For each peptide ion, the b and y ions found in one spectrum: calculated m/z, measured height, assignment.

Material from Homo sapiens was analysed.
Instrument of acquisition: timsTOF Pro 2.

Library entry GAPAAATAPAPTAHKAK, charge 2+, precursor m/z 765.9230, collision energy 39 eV
#1 218.150 (32) <y2+>
#2 226.119 (8) <b3+>
#3 297.156 (20) <b4+>
#4 346.245 (32) <y3+>
#5 368.193 (47) <b5+>
#6 439.230 (70) <b6+>
#7 483.304 (52) <y4+>
#8 540.278 (18) <b7+>
#9 554.341 (16) <y5+>
#10 611.315 (45) <b8+>
#11 655.389 (20) <y6+>
#12 752.441 (100) <y7+>
#13 779.405 (24) <b10+>
#14 823.478 (7) <y8+>
#15 876.457 (32) <b11+>
#16 920.531 (99) <y9+>
#17 991.568 (62) <y10+>
#18 1092.616 (35) <y11+>
#19 1163.653 (31) <y12+>
#20 1234.690 (24) <y13+>
#21 1305.727 (16) <y14+>

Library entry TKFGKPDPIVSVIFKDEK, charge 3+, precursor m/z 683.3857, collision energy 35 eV
#1 276.155 (83) <y2+>
#2 377.218 (59) <b3+>
#3 387.711 (11) <b7++>
#4 390.219 (12) <y6++>
#5 391.182 (11) <y3+>
#6 434.240 (14) <b4+>
#7 436.237 (43) <b8++>
#8 439.753 (50) <y7++>
#9 483.269 (54) <y8++>
#10 492.779 (41) <b9++>
#11 519.277 (43) <y4+>
#12 532.803 (75) <y9++>
#13 542.313 (57) <b10++>
#14 562.335 (40) <b5+>
#15 585.830 (55) <b11++>
#16 635.364 (46) <b12++>
#17 637.871 (60) <y11++>
#18 666.346 (53) <y5+>
#19 695.385 (24) <y12++>
#20 743.911 (10) <y13++>
#21 774.414 (11) <b7+>
#22 779.430 (46) <y6+>
#23 878.498 (40) <y7+>
#24 887.001 (10) <b16++>
#25 910.004 (73) <y16++>
#26 965.530 (100) <y8+>
#27 974.051 (10) <y17++>
#28 984.551 (26) <b9+>
#29 1064.599 (44) <y9+>
#30 1083.620 (54) <b10+>
#31 1170.652 (10) <b11+>
#32 1269.720 (12) <b12+>
#33 1274.735 (26) <y11+>
#34 1486.815 (52) <y13+>
#35 1614.910 (11) <y14+>

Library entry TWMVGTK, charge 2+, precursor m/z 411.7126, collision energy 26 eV
#1 288.134 (65) <b2+>
#2 305.182 (63) <y3+>
#3 404.250 (77) <y4+>
#4 419.175 (50) <b3+>
#5 535.291 (100) <y5+>
#6 676.312 (10) <b6+>
#7 721.370 (10) <y6+>

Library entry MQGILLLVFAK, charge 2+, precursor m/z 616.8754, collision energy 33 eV
#1 260.106 (88) <b2+>
#2 317.128 (90) <b3+>
#3 365.218 (100) <y3+>
#4 464.287 (45) <y4+>
#5 577.371 (33) <y5+>
#6 690.455 (63) <y6+>
#7 803.539 (43) <y7+>
#8 916.623 (63) <y8+>
#9 973.644 (88) <y9+>
#10 1101.703 (17) <y10+>

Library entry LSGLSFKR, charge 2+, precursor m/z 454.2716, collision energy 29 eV
#1 450.282 (12) <y3+>
#2 537.314 (100) <y4+>
#3 650.398 (3) <y5+>
#4 707.420 (25) <y6+>
#5 794.452 (26) <y7+>

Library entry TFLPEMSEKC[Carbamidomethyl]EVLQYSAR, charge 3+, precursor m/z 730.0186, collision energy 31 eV
#1 249.123 (19) <b2+>
#2 333.188 (21) <y3+>
#3 362.207 (34) <b3+>
#4 496.251 (25) <y4+>
#5 588.303 (19) <b5+>
#6 624.310 (36) <y5+>
#7 627.319 (15) <y10++>
#8 676.797 (30) <b11++>
#9 691.840 (8) <y11++>
#10 726.331 (11) <b12++>
#11 735.356 (24) <y12++>
#12 737.394 (19) <y6+>
#13 800.877 (27) <y13++>
#14 836.462 (9) <y7+>
#15 865.398 (17) <y14++>
#16 913.924 (100) <y15++>
#17 965.505 (4) <y8+>
#18 970.466 (29) <y16++>
#19 971.950 (14) <b16++>
#20 1125.536 (4) <y9+>

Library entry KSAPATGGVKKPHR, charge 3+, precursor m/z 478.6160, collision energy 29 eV
#1 269.166 (16) <y4++>
#2 287.171 (22) <b3+>
#3 384.224 (21) <b4+>
#4 409.231 (100) <y3+>
#5 455.261 (39) <b5+>
#6 490.293 (25) <y9++>
#7 525.812 (16) <y10++>
#8 537.326 (39) <y4+>
#9 574.338 (96) <y11++>
#10 609.857 (14) <y12++>
#11 665.421 (43) <y5+>
#12 821.510 (32) <y7+>
#13 878.532 (39) <y8+>
#14 979.580 (36) <y9+>
#15 1050.617 (6) <y10+>
#16 1147.669 (15) <y11+>

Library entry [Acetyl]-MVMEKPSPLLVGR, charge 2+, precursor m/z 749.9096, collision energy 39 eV
#1 232.140 (23) <y2+>
#2 273.127 (33) <b2+>
#3 404.167 (67) <b3+>
#4 444.293 (48) <y4+>
#5 533.210 (16) <b4+>
#6 654.430 (6) <y6+>
#7 661.305 (37) <b5+>
#8 741.462 (6) <y7+>
#9 758.358 (13) <b6+>
#10 838.515 (100) <y8+>
#11 845.390 (15) <b7+>
#12 966.609 (13) <y9+>
#13 1095.652 (30) <y10+>
#14 1226.693 (17) <y11+>

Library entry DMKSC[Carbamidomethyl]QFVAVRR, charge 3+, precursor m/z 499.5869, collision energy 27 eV
#1 438.264 (99) <y7++>
#2 501.326 (10) <y4+>
#3 518.279 (63) <y8++>
#4 561.795 (100) <y9++>
#5 600.394 (11) <y5+>
#6 622.232 (45) <b5+>
#7 625.843 (49) <y10++>
#8 691.363 (27) <y11++>

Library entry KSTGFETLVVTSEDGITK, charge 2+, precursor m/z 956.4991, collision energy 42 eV
#1 418.266 (56) <y4+>
#2 533.293 (59) <y5+>
#3 650.314 (38) <b6+>
#4 749.368 (62) <y7+>
#5 864.446 (26) <b8+>
#6 949.484 (64) <y9+>
#7 963.515 (100) <b9+>
#8 1062.583 (64) <b10+>
#9 1262.684 (74) <y12+>

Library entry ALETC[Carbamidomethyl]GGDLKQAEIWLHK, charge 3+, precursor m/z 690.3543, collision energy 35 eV
#1 284.172 (90) <y2+>
#2 397.256 (44) <y3+>
#3 583.335 (96) <y4+>
#4 633.372 (50) <y10++>
#5 747.907 (83) <y13++>
#6 804.319 (75) <b8+>
#7 827.922 (88) <y14++>
#8 878.446 (100) <y15++>
#9 942.967 (56) <y16++>
#10 999.509 (21) <y17++>
#11 1152.652 (19) <y9+>
#12 1173.557 (60) <b11+>

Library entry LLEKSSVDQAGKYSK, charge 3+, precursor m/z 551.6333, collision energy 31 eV
#1 356.218 (14) <b3+>
#2 379.226 (56) <b7++>
#3 397.208 (34) <y3+>
#4 448.727 (75) <y8++>
#5 484.313 (29) <b4+>
#6 525.303 (70) <y4+>
#7 571.345 (29) <b5+>
#8 582.325 (67) <y5+>
#9 649.341 (59) <y12++>
#10 653.362 (92) <y6+>
#11 713.862 (14) <y13++>
#12 753.894 (14) <b14++>
#13 872.472 (32) <b8+>
#14 896.447 (100) <y8+>
#15 1169.580 (14) <y11+>
#16 1297.675 (14) <y12+>

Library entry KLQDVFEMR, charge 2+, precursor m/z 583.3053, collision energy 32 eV
#1 242.186 (32) <b2+>
#2 306.159 (38) <y2+>
#3 370.245 (37) <b3+>
#4 485.272 (32) <b4+>
#5 582.270 (69) <y4+>
#6 584.340 (35) <b5+>
#7 681.339 (34) <y5+>
#8 731.409 (38) <b6+>
#9 796.366 (100) <y6+>
#10 860.451 (79) <b7+>
#11 924.424 (70) <y7+>
#12 1037.508 (14) <y8+>

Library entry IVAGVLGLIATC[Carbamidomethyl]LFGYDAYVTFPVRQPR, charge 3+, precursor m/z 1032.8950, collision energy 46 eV
#1 284.197 (18) <b3+>
#2 341.218 (38) <b4+>
#3 440.287 (45) <b5+>
#4 550.322 (41) <y9++>
#5 610.392 (75) <b7+>
#6 723.476 (18) <b8+>
#7 1095.544 (45) <y18++>
#8 1131.062 (100) <y19++>
#9 1187.604 (27) <y20++>
#10 1244.146 (21) <y21++>
#11 1272.657 (20) <y22++>
#12 1329.199 (55) <y23++>
#13 1407.244 (46) <y25++>
#14 1442.763 (18) <y26++>